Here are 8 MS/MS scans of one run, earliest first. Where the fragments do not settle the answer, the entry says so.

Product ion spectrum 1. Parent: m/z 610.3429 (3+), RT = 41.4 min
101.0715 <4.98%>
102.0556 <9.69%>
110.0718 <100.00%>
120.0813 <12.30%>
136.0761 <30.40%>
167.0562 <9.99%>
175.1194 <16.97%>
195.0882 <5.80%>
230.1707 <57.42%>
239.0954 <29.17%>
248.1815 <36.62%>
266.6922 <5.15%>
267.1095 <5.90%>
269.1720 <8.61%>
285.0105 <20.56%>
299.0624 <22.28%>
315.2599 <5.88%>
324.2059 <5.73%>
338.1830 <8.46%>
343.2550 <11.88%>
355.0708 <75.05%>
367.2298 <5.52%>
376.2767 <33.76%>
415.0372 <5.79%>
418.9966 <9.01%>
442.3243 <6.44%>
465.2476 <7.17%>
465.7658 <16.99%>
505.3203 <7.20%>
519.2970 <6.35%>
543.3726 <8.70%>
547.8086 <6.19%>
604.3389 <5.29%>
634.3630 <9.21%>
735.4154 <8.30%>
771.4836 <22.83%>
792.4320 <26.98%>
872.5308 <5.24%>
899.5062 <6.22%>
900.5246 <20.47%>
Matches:
1. (+229.16)-IVTIDEHGTEEK(+229.16): confident
Explained peaks:
101.0715 <4.98%> "unassigned"
102.0556 <9.69%> "immonium E"
110.0718 <100.00%> "immonium H"
120.0813 <12.30%> "unassigned"
136.0761 <30.40%> "unassigned"
167.0562 <9.99%> "unassigned"
175.1194 <16.97%> "unassigned"
195.0882 <5.80%> "int(HG)"
230.1707 <57.42%> "tag ion"
239.0954 <29.17%> "unassigned"
248.1815 <36.62%> "unassigned"
266.6922 <5.15%> "unassigned"
267.1095 <5.90%> "int(EH)"
269.1720 <8.61%> "unassigned"
285.0105 <20.56%> "unassigned"
299.0624 <22.28%> "unassigned"
315.2599 <5.88%> "a1"
324.2059 <5.73%> "unassigned"
338.1830 <8.46%> "unassigned"
343.2550 <11.88%> "b1"
355.0708 <75.05%> "unassigned"
367.2298 <5.52%> "unassigned"
376.2767 <33.76%> "y1"
415.0372 <5.79%> "unassigned"
418.9966 <9.01%> "unassigned"
442.3243 <6.44%> "b2"
465.2476 <7.17%> "y6^2+"
465.7658 <16.99%> "unassigned"
505.3203 <7.20%> "y2"
519.2970 <6.35%> "b7^2+"
543.3726 <8.70%> "b3"
547.8086 <6.19%> "b8^2+"
604.3389 <5.29%> "precursor-18^3+"
634.3630 <9.21%> "y3"
735.4154 <8.30%> "y4"
771.4836 <22.83%> "b5"
792.4320 <26.98%> "y5"
872.5308 <5.24%> "a6"
899.5062 <6.22%> "unassigned"
900.5246 <20.47%> "b6"

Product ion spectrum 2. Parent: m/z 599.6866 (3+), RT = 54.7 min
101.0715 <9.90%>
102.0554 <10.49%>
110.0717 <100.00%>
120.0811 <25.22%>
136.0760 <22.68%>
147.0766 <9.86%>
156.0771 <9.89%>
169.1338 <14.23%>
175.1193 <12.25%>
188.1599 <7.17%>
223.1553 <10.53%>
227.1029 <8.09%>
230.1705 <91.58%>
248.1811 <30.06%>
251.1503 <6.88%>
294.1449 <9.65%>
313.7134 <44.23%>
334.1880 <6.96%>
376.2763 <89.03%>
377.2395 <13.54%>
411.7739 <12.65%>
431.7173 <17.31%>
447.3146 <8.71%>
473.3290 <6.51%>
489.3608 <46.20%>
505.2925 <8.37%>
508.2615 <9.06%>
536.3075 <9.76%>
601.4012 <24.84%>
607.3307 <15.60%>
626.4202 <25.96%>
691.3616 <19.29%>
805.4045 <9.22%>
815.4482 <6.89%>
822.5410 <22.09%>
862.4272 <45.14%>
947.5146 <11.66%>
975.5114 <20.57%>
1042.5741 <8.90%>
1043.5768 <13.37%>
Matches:
1. (+229.16)-FQADNGLPVHIK(+229.16): confident
Explained peaks:
101.0715 <9.90%> "immonium Q"
102.0554 <10.49%> "unassigned"
110.0717 <100.00%> "immonium H"
120.0811 <25.22%> "immonium F"
136.0760 <22.68%> "unassigned"
147.0766 <9.86%> "unassigned"
156.0771 <9.89%> "unassigned"
169.1338 <14.23%> "unassigned"
175.1193 <12.25%> "unassigned"
188.1599 <7.17%> "unassigned"
223.1553 <10.53%> "int(HI-28)"
227.1029 <8.09%> "unassigned"
230.1705 <91.58%> "tag ion"
248.1811 <30.06%> "unassigned"
251.1503 <6.88%> "int(HI)"
294.1449 <9.65%> "unassigned"
313.7134 <44.23%> "y3^2+"
334.1880 <6.96%> "int(PVH)"
376.2763 <89.03%> "y1"
377.2395 <13.54%> "b1"
411.7739 <12.65%> "y5^2+"
431.7173 <17.31%> "unassigned"
447.3146 <8.71%> "unassigned"
473.3290 <6.51%> "unassigned"
489.3608 <46.20%> "y2"
505.2925 <8.37%> "b2"
508.2615 <9.06%> "unassigned"
536.3075 <9.76%> "unassigned"
601.4012 <24.84%> "unassigned"
607.3307 <15.60%> "unassigned"
626.4202 <25.96%> "y3"
691.3616 <19.29%> "b4"
805.4045 <9.22%> "b5"
815.4482 <6.89%> "unassigned"
822.5410 <22.09%> "y5"
862.4272 <45.14%> "b6"
947.5146 <11.66%> "a7"
975.5114 <20.57%> "b7"
1042.5741 <8.90%> "unassigned"
1043.5768 <13.37%> "unassigned"

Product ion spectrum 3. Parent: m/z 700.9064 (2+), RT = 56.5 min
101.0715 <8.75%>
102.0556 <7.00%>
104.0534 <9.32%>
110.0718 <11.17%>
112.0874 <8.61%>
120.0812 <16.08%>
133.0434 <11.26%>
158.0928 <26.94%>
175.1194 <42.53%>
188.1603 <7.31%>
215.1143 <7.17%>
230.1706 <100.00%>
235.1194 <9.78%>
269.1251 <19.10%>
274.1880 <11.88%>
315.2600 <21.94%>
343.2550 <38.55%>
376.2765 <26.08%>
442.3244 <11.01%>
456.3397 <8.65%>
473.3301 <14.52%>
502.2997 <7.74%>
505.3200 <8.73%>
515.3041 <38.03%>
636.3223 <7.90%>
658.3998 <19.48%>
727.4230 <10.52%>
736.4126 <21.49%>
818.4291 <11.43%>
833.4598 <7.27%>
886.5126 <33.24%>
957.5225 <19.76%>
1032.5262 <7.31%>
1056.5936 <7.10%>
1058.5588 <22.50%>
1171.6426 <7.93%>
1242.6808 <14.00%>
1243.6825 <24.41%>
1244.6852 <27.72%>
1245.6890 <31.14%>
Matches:
1. (+229.16)-LGDLSGGQVLGR: likely
Explained peaks:
101.0715 <8.75%> "immonium Q"
102.0556 <7.00%> "unassigned"
104.0534 <9.32%> "unassigned"
110.0718 <11.17%> "unassigned"
112.0874 <8.61%> "immonium R-17"
120.0812 <16.08%> "unassigned"
133.0434 <11.26%> "unassigned"
158.0928 <26.94%> "y1-17"
175.1194 <42.53%> "y1"
188.1603 <7.31%> "unassigned"
215.1143 <7.17%> "y2-17"
230.1706 <100.00%> "tag ion"
235.1194 <9.78%> "unassigned"
269.1251 <19.10%> "unassigned"
274.1880 <11.88%> "unassigned"
315.2600 <21.94%> "a1"
343.2550 <38.55%> "b1"
376.2765 <26.08%> "unassigned"
442.3244 <11.01%> "unassigned"
456.3397 <8.65%> "unassigned"
473.3301 <14.52%> "unassigned"
502.2997 <7.74%> "unassigned"
505.3200 <8.73%> "unassigned"
515.3041 <38.03%> "b3"
636.3223 <7.90%> "unassigned"
658.3998 <19.48%> "unassigned"
727.4230 <10.52%> "unassigned"
736.4126 <21.49%> "unassigned"
818.4291 <11.43%> "unassigned"
833.4598 <7.27%> "unassigned"
886.5126 <33.24%> "y9"
957.5225 <19.76%> "b8"
1032.5262 <7.31%> "unassigned"
1056.5936 <7.10%> "b9"
1058.5588 <22.50%> "y11"
1171.6426 <7.93%> "unassigned"
1242.6808 <14.00%> "unassigned"
1243.6825 <24.41%> "unassigned"
1244.6852 <27.72%> "unassigned"
1245.6890 <31.14%> "unassigned"

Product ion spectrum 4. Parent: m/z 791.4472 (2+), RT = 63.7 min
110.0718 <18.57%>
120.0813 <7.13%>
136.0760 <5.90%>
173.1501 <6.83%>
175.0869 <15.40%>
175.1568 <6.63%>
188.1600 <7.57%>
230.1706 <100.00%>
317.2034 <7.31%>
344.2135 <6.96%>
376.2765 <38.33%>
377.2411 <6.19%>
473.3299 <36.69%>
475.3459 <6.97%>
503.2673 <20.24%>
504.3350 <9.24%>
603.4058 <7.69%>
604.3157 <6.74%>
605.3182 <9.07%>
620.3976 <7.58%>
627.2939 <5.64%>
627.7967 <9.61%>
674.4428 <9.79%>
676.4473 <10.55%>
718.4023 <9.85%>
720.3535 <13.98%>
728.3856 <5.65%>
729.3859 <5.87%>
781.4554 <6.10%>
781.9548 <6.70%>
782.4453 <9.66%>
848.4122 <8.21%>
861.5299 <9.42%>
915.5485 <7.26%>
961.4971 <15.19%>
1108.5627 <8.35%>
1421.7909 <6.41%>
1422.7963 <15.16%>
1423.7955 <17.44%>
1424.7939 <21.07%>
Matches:
1. (+229.16)-FNNDQLFPK(+229.16) at M+1: confident
Explained peaks:
110.0718 <18.57%> "unassigned"
120.0813 <7.13%> "immonium F"
136.0760 <5.90%> "unassigned"
173.1501 <6.83%> "unassigned"
175.0869 <15.40%> "unassigned"
175.1568 <6.63%> "unassigned"
188.1600 <7.57%> "unassigned"
230.1706 <100.00%> "tag ion"
317.2034 <7.31%> "unassigned"
344.2135 <6.96%> "unassigned"
376.2765 <38.33%> "y1"
377.2411 <6.19%> "b1"
473.3299 <36.69%> "y2"
475.3459 <6.97%> "unassigned"
503.2673 <20.24%> "unassigned"
504.3350 <9.24%> "unassigned"
603.4058 <7.69%> "unassigned"
604.3157 <6.74%> "unassigned"
605.3182 <9.07%> "unassigned"
620.3976 <7.58%> "y3"
627.2939 <5.64%> "unassigned"
627.7967 <9.61%> "unassigned"
674.4428 <9.79%> "unassigned"
676.4473 <10.55%> "unassigned"
718.4023 <9.85%> "unassigned"
720.3535 <13.98%> "b4"
728.3856 <5.65%> "unassigned"
729.3859 <5.87%> "unassigned"
781.4554 <6.10%> "unassigned"
781.9548 <6.70%> "unassigned"
782.4453 <9.66%> "unassigned"
848.4122 <8.21%> "b5"
861.5299 <9.42%> "unassigned"
915.5485 <7.26%> "unassigned"
961.4971 <15.19%> "b6"
1108.5627 <8.35%> "b7"
1421.7909 <6.41%> "unassigned"
1422.7963 <15.16%> "unassigned"
1423.7955 <17.44%> "unassigned"
1424.7939 <21.07%> "unassigned"

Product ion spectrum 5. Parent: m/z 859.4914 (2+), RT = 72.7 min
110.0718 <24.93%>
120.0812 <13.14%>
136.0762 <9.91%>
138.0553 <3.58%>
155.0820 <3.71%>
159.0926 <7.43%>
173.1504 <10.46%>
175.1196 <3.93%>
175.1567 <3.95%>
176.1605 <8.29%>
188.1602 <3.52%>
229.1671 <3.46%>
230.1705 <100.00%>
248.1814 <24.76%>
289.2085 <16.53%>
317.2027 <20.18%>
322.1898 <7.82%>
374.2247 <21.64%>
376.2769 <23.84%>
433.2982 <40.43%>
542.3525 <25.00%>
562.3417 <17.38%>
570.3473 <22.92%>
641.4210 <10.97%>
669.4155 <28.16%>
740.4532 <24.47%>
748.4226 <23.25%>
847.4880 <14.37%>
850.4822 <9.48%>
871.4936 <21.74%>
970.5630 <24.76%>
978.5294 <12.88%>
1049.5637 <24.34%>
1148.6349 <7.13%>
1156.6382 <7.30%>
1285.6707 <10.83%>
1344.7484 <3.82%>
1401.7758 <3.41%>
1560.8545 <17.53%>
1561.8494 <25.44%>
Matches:
1. (+229.16)-SGPVVAMVWEGK(+229.16): confident
Explained peaks:
110.0718 <24.93%> "unassigned"
120.0812 <13.14%> "unassigned"
136.0762 <9.91%> "unassigned"
138.0553 <3.58%> "unassigned"
155.0820 <3.71%> "int(GP)"
159.0926 <7.43%> "immonium W"
173.1504 <10.46%> "unassigned"
175.1196 <3.93%> "unassigned"
175.1567 <3.95%> "unassigned"
176.1605 <8.29%> "unassigned"
188.1602 <3.52%> "unassigned"
229.1671 <3.46%> "unassigned"
230.1705 <100.00%> "tag ion"
248.1814 <24.76%> "unassigned"
289.2085 <16.53%> "a1"
317.2027 <20.18%> "b1"
322.1898 <7.82%> "unassigned"
374.2247 <21.64%> "b2"
376.2769 <23.84%> "y1"
433.2982 <40.43%> "y2"
542.3525 <25.00%> "a4"
562.3417 <17.38%> "y3"
570.3473 <22.92%> "b4"
641.4210 <10.97%> "a5"
669.4155 <28.16%> "b5"
740.4532 <24.47%> "b6"
748.4226 <23.25%> "y4"
847.4880 <14.37%> "y5"
850.4822 <9.48%> "precursor-18^2+"
871.4936 <21.74%> "b7"
970.5630 <24.76%> "b8"
978.5294 <12.88%> "y6"
1049.5637 <24.34%> "y7"
1148.6349 <7.13%> "y8"
1156.6382 <7.30%> "b9"
1285.6707 <10.83%> "b10"
1344.7484 <3.82%> "y10"
1401.7758 <3.41%> "y11"
1560.8545 <17.53%> "unassigned"
1561.8494 <25.44%> "unassigned"

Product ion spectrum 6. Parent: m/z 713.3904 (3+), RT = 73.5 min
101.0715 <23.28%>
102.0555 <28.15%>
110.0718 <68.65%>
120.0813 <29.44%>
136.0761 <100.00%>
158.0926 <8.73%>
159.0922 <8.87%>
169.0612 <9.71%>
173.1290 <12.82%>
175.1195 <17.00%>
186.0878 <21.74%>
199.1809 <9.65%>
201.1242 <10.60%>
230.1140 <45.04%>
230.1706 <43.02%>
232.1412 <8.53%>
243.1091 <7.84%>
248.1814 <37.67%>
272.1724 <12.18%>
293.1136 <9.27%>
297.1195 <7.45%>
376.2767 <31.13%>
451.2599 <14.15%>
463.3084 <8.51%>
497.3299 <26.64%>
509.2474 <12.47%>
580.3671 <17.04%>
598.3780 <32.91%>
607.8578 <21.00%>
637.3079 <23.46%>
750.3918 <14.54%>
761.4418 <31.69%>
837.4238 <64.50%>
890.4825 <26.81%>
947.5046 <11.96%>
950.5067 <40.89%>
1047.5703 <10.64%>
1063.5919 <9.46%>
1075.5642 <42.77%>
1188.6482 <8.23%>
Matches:
1. (+229.16)-PGITYEGQLISIQNYGR: confident
Explained peaks:
101.0715 <23.28%> "immonium Q"
102.0555 <28.15%> "immonium E"
110.0718 <68.65%> "unassigned"
120.0813 <29.44%> "unassigned"
136.0761 <100.00%> "immonium Y"
158.0926 <8.73%> "y1-17"
159.0922 <8.87%> "unassigned"
169.0612 <9.71%> "unassigned"
173.1290 <12.82%> "int(IS-28)"
175.1195 <17.00%> "y1"
186.0878 <21.74%> "int(GQ)"
199.1809 <9.65%> "unassigned"
201.1242 <10.60%> "int(IS)"
230.1140 <45.04%> "unassigned"
230.1706 <43.02%> "tag ion"
232.1412 <8.53%> "y2"
243.1091 <7.84%> "int(QN)"
248.1814 <37.67%> "unassigned"
272.1724 <12.18%> "unassigned"
293.1136 <9.27%> "int(YE)"
297.1195 <7.45%> "unassigned"
376.2767 <31.13%> "unassigned"
451.2599 <14.15%> "unassigned"
463.3084 <8.51%> "unassigned"
497.3299 <26.64%> "b3"
509.2474 <12.47%> "y4"
580.3671 <17.04%> "b4-18"
598.3780 <32.91%> "b4"
607.8578 <21.00%> "unassigned"
637.3079 <23.46%> "y5"
750.3918 <14.54%> "y6"
761.4418 <31.69%> "b5"
837.4238 <64.50%> "y7"
890.4825 <26.81%> "b6"
947.5046 <11.96%> "b7"
950.5067 <40.89%> "y8"
1047.5703 <10.64%> "a8"
1063.5919 <9.46%> "y9"
1075.5642 <42.77%> "b8"
1188.6482 <8.23%> "b9"

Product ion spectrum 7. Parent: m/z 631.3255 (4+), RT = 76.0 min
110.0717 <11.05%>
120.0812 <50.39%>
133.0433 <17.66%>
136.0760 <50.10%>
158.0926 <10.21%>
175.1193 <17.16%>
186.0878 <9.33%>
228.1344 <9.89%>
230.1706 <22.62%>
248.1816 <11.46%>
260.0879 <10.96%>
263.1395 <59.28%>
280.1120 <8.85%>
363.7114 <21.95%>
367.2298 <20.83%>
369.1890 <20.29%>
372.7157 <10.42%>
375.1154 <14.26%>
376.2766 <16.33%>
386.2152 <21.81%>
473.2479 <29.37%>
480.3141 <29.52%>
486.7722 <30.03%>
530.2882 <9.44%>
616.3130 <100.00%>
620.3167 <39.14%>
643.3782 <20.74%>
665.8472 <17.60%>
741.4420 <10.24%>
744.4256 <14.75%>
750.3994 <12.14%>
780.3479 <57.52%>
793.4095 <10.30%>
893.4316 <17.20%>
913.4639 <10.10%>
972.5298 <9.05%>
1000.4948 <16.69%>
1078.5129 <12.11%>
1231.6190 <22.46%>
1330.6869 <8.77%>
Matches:
1. (+229.16)-HLYTLDSGDVINALC(+57.02)FSPNR at M+1: confident
Explained peaks:
110.0717 <11.05%> "immonium H"
120.0812 <50.39%> "immonium F"
133.0433 <17.66%> "immonium C(cam)"
136.0760 <50.10%> "immonium Y"
158.0926 <10.21%> "y1-17"
175.1193 <17.16%> "y1"
186.0878 <9.33%> "int(NA)"
228.1344 <9.89%> "int(IN)"
230.1706 <22.62%> "tag ion"
248.1816 <11.46%> "unassigned"
260.0879 <10.96%> "int(DSG)"
263.1395 <59.28%> "unassigned"
280.1120 <8.85%> "unassigned"
363.7114 <21.95%> "b4-18^2+"
367.2298 <20.83%> "b1"
369.1890 <20.29%> "y3-17"
372.7157 <10.42%> "b4^2+"
375.1154 <14.26%> "int(DSGD)"
376.2766 <16.33%> "unassigned"
386.2152 <21.81%> "y3"
473.2479 <29.37%> "y4"
480.3141 <29.52%> "b2"
486.7722 <30.03%> "b6^2+"
530.2882 <9.44%> "b7^2+"
616.3130 <100.00%> "b9^2+"
620.3167 <39.14%> "y5"
643.3782 <20.74%> "b3"
665.8472 <17.60%> "b10^2+"
741.4420 <10.24%> "unassigned"
744.4256 <14.75%> "b4"
750.3994 <12.14%> "unassigned"
780.3479 <57.52%> "y6"
793.4095 <10.30%> "unassigned"
893.4316 <17.20%> "y7"
913.4639 <10.10%> "unassigned"
972.5298 <9.05%> "b6"
1000.4948 <16.69%> "unassigned"
1078.5129 <12.11%> "y9"
1231.6190 <22.46%> "b9"
1330.6869 <8.77%> "b10"

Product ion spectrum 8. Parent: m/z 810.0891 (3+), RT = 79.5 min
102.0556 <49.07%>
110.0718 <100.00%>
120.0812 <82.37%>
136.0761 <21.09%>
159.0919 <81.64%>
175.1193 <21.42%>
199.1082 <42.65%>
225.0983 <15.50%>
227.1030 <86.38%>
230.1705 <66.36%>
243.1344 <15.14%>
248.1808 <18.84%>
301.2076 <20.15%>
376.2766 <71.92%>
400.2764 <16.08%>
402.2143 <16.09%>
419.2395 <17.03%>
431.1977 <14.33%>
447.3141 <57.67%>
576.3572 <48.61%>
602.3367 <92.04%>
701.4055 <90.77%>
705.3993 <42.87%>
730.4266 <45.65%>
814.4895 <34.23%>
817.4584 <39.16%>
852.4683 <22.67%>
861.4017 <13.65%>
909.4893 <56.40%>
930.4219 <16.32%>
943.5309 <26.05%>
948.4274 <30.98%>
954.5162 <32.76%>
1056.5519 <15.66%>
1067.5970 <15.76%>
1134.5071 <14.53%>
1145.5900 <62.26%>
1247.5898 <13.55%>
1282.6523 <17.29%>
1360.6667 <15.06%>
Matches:
1. (+229.16)-MNEQESWLLLHSPTIPFR at M+1: probable
Explained peaks:
102.0556 <49.07%> "immonium E"
110.0718 <100.00%> "immonium H"
120.0812 <82.37%> "immonium F"
136.0761 <21.09%> "unassigned"
159.0919 <81.64%> "immonium W"
175.1193 <21.42%> "y1"
199.1082 <42.65%> "unassigned"
225.0983 <15.50%> "unassigned"
227.1030 <86.38%> "unassigned"
230.1705 <66.36%> "tag ion"
243.1344 <15.14%> "unassigned"
248.1808 <18.84%> "unassigned"
301.2076 <20.15%> "unassigned"
376.2766 <71.92%> "unassigned"
400.2764 <16.08%> "unassigned"
402.2143 <16.09%> "y3-17"
419.2395 <17.03%> "y3"
431.1977 <14.33%> "unassigned"
447.3141 <57.67%> "unassigned"
576.3572 <48.61%> "unassigned"
602.3367 <92.04%> "unassigned"
701.4055 <90.77%> "unassigned"
705.3993 <42.87%> "unassigned"
730.4266 <45.65%> "y6"
814.4895 <34.23%> "unassigned"
817.4584 <39.16%> "y7"
852.4683 <22.67%> "unassigned"
861.4017 <13.65%> "b5"
909.4893 <56.40%> "unassigned"
930.4219 <16.32%> "b6-18"
943.5309 <26.05%> "unassigned"
948.4274 <30.98%> "b6"
954.5162 <32.76%> "y8"
1056.5519 <15.66%> "unassigned"
1067.5970 <15.76%> "y9"
1134.5071 <14.53%> "b7"
1145.5900 <62.26%> "unassigned"
1247.5898 <13.55%> "b8"
1282.6523 <17.29%> "unassigned"
1360.6667 <15.06%> "b9"
Likely also present: (+229.16)-AVSDVLESDPEFGFEEAK(+229.16) [z=3] - y1 376.2766, b2 400.2764, y2 447.3141, y3 576.3572, b4 602.3367, b5 701.4055, y4 705.3993, b6 814.4895, y5 852.4683, y6 909.4893, b7 943.5309, y7 1056.5519, b9 1145.5900, y9 1282.6523

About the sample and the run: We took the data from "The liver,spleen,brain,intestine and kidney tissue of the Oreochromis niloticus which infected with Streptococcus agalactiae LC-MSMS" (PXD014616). Organism of origin: Oreochromis niloticus niloticus. Experimental condition: fraction: 5. Protease: trypsin. Precursors were fragmented using HCD; instrument: Q Exactive.